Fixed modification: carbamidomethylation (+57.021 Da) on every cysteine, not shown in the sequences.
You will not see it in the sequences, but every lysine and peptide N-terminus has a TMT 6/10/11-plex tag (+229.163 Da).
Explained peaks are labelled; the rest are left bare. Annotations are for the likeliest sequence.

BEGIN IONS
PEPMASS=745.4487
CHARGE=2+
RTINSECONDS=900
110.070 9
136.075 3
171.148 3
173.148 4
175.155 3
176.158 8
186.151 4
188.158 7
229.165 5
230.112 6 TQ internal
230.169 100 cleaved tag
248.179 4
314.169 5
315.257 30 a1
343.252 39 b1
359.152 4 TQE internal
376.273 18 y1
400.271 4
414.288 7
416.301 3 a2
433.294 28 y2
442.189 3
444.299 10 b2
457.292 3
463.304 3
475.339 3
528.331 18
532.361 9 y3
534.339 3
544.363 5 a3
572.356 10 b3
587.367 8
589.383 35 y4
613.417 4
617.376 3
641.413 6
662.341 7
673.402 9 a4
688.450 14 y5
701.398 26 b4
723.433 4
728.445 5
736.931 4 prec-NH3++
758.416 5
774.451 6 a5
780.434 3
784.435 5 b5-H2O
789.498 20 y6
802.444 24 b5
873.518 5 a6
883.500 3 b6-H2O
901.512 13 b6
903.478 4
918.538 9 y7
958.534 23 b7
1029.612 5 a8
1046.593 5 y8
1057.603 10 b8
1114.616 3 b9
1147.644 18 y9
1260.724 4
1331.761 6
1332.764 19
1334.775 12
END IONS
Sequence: ITQETVGVGK
Probability: 99%
Other possibilities: none found
PTMs: only the fixed ones | Chemical formula: C60[13C]8H118N14[15N]2O20 | Calculated mass: 1488.8917 Da | Mass error: -6.0 ppm | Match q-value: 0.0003 | Neutral mass: 1488.883 Da | Order not shown by the fragments: none

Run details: The proteins had been digested by trypsin. These are HCD spectra.